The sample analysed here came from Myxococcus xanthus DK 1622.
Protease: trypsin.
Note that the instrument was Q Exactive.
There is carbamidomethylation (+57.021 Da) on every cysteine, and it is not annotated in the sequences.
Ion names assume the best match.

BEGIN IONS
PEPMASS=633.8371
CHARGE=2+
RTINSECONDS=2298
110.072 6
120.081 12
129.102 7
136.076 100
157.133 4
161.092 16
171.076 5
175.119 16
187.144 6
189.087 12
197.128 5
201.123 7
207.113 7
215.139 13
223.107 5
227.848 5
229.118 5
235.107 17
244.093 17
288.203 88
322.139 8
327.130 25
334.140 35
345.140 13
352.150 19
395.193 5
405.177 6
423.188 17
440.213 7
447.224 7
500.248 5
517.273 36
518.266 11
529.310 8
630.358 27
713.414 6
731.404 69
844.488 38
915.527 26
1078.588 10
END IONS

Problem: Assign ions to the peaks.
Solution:
136.076  immonium Y
288.203  y2
731.404  y7
844.488  y8
517.273  y5
334.140  b3-H2O
630.358  y6
915.527  y9
352.150  b3
235.107  int YA
423.188  b4
161.092  a2
175.119  y1
215.139  int LT
189.087  b2
518.266  b5-H2O
1078.588  y10
322.139  int SYA
207.113  int YA-CO
201.123  int DI-CO
187.144  int LT-CO
405.177  b4-H2O
500.248  y5-NH3
197.128  int LT-H2O
229.118  int DI
395.193  a4
171.076  b2-H2O

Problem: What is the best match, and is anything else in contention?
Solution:
  TSYALTIGGDIR, secure, 99%